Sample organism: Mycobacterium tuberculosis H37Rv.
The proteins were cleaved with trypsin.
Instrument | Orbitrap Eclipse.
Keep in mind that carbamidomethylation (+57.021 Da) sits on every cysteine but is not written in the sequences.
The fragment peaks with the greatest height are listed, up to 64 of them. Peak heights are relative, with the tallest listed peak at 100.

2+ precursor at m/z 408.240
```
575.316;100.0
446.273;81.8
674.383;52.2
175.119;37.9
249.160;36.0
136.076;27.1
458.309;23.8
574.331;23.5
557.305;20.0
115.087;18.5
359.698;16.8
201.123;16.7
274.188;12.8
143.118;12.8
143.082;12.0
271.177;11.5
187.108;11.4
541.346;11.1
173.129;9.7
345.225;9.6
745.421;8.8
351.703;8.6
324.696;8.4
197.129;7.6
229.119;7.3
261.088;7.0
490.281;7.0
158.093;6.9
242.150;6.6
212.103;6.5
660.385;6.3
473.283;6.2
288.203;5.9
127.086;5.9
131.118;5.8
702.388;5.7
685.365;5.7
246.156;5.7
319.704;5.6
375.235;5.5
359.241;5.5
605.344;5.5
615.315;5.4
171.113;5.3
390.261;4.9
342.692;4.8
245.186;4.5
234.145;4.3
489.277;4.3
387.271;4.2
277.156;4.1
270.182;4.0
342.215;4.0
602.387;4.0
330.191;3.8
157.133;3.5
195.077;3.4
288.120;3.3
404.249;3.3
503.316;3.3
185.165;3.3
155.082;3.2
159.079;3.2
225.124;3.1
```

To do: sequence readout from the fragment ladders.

The neutral mass of the precursor (m/z 408.240, 2+) is 814.465 Da.

From the C-terminus, the y series, with water plus one proton (19.018) as its origin:
y1 175.119: +156.101 = R
y2 288.203: +113.084 = L/I
y4 473.283: +185.080 = a gap that could be A + N, or G + Q
y5 574.331: +101.048 = T
y6 702.388: +128.057 = Q
Delta mass, final y ion to intact peptide (MH+): 113.08 = L/I

These singly charged ions give only part of the sequence: LQT<gap 185.080>LR. L is written for L/I.

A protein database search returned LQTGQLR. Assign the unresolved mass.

185.080 = GQ (calculated 185.080)
Total: 814.466 Da calculated, 814.465 Da from the precursor.

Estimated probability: 0.95
Ions assigned: y1+ +R (175.119), y2+ +L (288.203), y4+ +GQ (473.283), y5+ +T (574.331), y6+ +Q (702.388), y6++ (351.703), b2+ +LQ (242.150), y1-NH3+ (158.093), y2-NH3+ (271.177), y5-NH3+ (557.305), y6-NH3+ (685.365), y6-H2O++ (342.692), b2-NH3+ (225.124)